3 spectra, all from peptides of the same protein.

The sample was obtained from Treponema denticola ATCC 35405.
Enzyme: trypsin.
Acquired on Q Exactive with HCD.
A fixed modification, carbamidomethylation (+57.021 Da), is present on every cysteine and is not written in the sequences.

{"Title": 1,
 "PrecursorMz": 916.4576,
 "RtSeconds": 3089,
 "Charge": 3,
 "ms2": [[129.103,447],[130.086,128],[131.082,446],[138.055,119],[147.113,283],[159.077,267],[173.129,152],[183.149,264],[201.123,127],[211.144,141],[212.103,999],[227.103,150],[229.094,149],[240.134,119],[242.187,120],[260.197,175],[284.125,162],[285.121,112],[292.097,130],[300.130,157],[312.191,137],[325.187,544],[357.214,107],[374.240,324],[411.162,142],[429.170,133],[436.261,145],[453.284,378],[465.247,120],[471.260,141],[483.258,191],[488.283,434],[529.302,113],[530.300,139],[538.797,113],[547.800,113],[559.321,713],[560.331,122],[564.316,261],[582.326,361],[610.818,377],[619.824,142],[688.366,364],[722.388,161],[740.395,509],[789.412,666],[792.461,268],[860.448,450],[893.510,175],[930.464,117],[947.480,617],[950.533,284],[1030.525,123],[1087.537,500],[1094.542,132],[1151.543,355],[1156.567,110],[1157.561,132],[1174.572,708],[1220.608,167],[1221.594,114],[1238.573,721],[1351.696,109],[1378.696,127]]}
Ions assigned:
m/z 147.113: y1 +K
m/z 260.197: y2 +L
m/z 374.240: y3 +N
m/z 488.283: y4 +N
m/z 559.321: y5 +A
m/z 688.366: y6 +E
m/z 789.412: y7 +T
m/z 860.448: y8 +A
m/z 947.480: y9 +S
m/z 1151.543: y11 +GM[+15.9949]
m/z 1238.573: y12 +S
m/z 159.077: b2 +SA
m/z 483.258: b5 +PNL
m/z 740.395: b7 +KE
m/z 950.533: b9 +PI
m/z 129.103: y1-H2O
m/z 130.086: y1-NH3
m/z 242.187: y2-H2O
m/z 357.214: y3-NH3
m/z 471.260: y4-NH3
m/z 1030.525: y10-CH4SO
m/z 1087.537: y11-CH4SO
m/z 1174.572: y12-CH4SO
m/z 465.247: b5-H2O
m/z 722.388: b7-H2O
m/z 1378.696: b15-H2O
m/z 131.082: a2
m/z 173.129: SI-CO internal
m/z 183.149: PI-CO internal
m/z 201.123: SI internal
m/z 211.144: PI internal
m/z 212.103: PN internal
m/z 227.103: EP internal
m/z 229.094: NN internal
m/z 292.097: SGM[+15.9949] internal
m/z 300.130: ANN internal
m/z 312.191: PIT internal
m/z 325.187: PNL internal
m/z 429.170: EANN internal
m/z 453.284: PNLK internal
m/z 582.326: PNLKE internal
Sequence: SAPNLKEPITGGSGSISGM[+15.9949]SATEANNLK [99%]

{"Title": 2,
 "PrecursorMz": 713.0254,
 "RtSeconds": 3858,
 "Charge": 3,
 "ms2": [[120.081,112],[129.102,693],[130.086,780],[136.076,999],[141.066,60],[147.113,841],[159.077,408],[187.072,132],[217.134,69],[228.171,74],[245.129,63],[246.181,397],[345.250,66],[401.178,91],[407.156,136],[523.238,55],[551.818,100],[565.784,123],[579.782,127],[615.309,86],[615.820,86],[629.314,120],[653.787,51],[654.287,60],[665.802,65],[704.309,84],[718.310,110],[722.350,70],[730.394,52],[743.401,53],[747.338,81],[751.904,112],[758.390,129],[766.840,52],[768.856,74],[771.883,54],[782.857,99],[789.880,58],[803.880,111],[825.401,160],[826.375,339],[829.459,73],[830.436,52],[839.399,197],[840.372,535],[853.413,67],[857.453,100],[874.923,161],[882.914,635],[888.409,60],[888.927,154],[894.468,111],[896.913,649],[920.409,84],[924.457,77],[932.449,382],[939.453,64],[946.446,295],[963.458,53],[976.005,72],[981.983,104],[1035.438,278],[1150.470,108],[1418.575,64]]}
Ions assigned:
m/z 147.113: y1 +K
m/z 246.181: y2 +V
m/z 345.250: y3 +V
m/z 551.818: y9²⁺
m/z 751.904: y12²⁺ +ERD
m/z 894.468: y15²⁺ +GID
m/z 976.005: y16²⁺ +Y
m/z 187.072: b2 +DA
m/z 407.156: b4 +YG
m/z 920.409: b8
m/z 1035.438: b9 +D
m/z 1150.470: b10 +D
m/z 653.787: b11²⁺ +R
m/z 718.310: b12²⁺ +E
m/z 766.840: b13²⁺ +P
m/z 840.372: b14²⁺ +F
m/z 896.913: b15²⁺ +L
m/z 946.446: b16²⁺ +V
m/z 129.102: y1-H2O
m/z 130.086: y1-NH3
m/z 228.171: y2-H2O
m/z 857.453: y14-NH3²⁺
m/z 1418.575: b12-NH3
m/z 159.077: a2
m/z 217.134: PF-CO internal
m/z 245.129: PF internal
m/z 401.178: DER internal
m/z 120.081: imm. F
m/z 136.076: imm. Y
m/z 654.287: b11²⁺ iso1
Sequence: DAYGIDERDDREPFLVVK [98%]

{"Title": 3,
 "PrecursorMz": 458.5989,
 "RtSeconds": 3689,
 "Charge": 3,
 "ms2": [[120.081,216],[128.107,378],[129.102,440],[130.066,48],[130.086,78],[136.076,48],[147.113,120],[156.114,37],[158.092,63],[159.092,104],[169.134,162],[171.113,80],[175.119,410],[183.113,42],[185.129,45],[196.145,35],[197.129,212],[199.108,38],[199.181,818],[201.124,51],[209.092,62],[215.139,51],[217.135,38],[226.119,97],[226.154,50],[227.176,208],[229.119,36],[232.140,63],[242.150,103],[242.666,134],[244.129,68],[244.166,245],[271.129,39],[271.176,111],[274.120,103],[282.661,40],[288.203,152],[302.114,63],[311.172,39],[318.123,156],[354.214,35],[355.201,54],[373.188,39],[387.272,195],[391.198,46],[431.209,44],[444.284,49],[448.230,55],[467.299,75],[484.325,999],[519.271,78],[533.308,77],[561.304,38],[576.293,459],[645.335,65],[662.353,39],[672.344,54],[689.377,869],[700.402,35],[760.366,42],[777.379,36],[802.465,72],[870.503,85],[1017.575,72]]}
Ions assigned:
m/z 175.119: y1 +R
m/z 288.203: y2 +I
m/z 387.272: y3 +V
m/z 484.325: y4 +P
m/z 242.666: y4²⁺
m/z 700.402: y6 +TD
m/z 870.503: y8 +GL
m/z 1017.575: y9 +F
m/z 229.119: b2 +ID
m/z 561.304: b5 +KFG
m/z 158.092: y1-NH3
m/z 271.176: y2-NH3
m/z 467.299: y4-NH3
m/z 244.129: b4-NH3²⁺
m/z 201.124: a2
m/z 533.308: a5
m/z 391.198: DKF internal
m/z 120.081: imm. F
Sequence: IDKFGLTDPVIR [99%]

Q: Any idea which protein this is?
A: Protein translocase subunit SecD (secD, Q73PW4).

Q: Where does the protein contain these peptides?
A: IDKFGLTDPVIR (194-205), DAYGIDERDDREPFLVVK (285-302), SAPNLKEPITGGSGSISGMSATEANNLK (362-389).

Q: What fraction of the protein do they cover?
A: Sequence coverage: 58/587 residues, 10%.